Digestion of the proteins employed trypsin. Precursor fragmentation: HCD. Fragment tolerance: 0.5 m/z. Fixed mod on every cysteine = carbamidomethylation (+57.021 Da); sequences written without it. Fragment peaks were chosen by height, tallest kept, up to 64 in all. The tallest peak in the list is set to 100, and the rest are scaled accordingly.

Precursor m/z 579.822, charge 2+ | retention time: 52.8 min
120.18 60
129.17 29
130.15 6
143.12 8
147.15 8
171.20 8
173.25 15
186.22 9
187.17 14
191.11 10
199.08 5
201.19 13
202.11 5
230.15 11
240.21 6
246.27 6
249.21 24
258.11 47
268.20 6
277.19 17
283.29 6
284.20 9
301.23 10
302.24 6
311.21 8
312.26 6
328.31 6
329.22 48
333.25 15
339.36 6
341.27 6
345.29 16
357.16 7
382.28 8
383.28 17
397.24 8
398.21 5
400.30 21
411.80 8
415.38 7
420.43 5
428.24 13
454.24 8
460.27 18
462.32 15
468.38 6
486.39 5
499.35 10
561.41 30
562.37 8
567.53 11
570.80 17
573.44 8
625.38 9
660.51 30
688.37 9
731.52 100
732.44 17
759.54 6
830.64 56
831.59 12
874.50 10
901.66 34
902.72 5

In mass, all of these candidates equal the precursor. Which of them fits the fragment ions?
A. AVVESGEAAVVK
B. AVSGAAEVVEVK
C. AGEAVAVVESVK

Candidate C. Per candidate, the matched b and y ions number 5 for A, 6 for B and 15 for C.

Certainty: 0.99
Matched peaks: {"731.52": "y7", "830.64": "y8", "329.22": "b4", "258.11": "b3", "901.66": "y9", "561.41": "y5", "660.51": "y6", "129.17": "b2", "400.30": "a5", "732.44": "y7 13C", "570.80": "precursor-H2O^2", "462.32": "y4", "333.25": "y3", "428.24": "b5", "831.59": "y8 13C", "230.15": "a3", "499.35": "b6", "301.23": "a4", "147.15": "y1", "311.21": "b4-H2O", "562.37": "y5 13C", "240.21": "b3-H2O", "246.27": "y2", "902.72": "y9 13C"}